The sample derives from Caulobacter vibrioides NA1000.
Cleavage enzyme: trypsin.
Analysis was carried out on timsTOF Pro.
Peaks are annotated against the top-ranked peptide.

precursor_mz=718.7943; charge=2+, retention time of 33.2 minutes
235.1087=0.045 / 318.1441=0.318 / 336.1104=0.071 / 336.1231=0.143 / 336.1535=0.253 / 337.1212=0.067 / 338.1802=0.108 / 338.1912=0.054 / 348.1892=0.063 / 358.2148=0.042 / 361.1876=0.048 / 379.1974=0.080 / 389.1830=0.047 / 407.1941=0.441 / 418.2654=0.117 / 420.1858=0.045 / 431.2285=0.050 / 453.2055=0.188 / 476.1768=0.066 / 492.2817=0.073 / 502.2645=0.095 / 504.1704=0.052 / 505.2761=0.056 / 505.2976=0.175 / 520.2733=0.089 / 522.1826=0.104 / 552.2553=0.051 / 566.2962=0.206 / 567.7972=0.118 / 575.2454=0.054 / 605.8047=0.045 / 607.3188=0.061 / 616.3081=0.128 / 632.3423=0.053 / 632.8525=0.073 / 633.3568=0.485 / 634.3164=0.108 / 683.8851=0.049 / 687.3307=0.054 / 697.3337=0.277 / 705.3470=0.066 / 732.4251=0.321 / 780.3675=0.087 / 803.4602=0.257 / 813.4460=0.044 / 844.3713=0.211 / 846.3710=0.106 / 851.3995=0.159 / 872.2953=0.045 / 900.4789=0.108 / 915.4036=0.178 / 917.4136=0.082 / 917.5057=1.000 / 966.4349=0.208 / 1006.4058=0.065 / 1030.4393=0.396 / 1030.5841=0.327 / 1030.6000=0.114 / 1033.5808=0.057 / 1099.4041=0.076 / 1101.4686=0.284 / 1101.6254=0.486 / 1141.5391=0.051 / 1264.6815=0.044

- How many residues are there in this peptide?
  Residues: 12.

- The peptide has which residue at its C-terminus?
  Residue: arginine (R).

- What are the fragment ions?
  y2 +YR at 338.1802; y3 +D at 453.2055; y4 +L at 566.2962; y5 +M at 697.3337; y6 +M[Oxidation] at 844.3713; y7 +A at 915.4036; y8 +D at 1030.4393; y9 +A at 1101.4686; b3 +DGY at 336.1231; b5 +AD at 522.1826; b10 at 1099.4041; y6-CH4SO at 780.3675; y8-CH4SO at 966.4349; b5-H2O at 504.1704

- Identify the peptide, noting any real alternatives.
  DGYADAM[Oxidation]MLDYR [firm]
Probably mixed in: ATYAINAVQSSLAK [z=2] - b3 at 336.1535; b4 at 407.1941; y4 at 418.2654; y5 at 505.2976; b5 at 520.2733; y6 at 633.3568; b6 at 634.3164; y7 at 732.4251; y8 at 803.4602; y9 at 917.5057; y10 at 1030.5841; y11 at 1101.6254; y12 at 1264.6815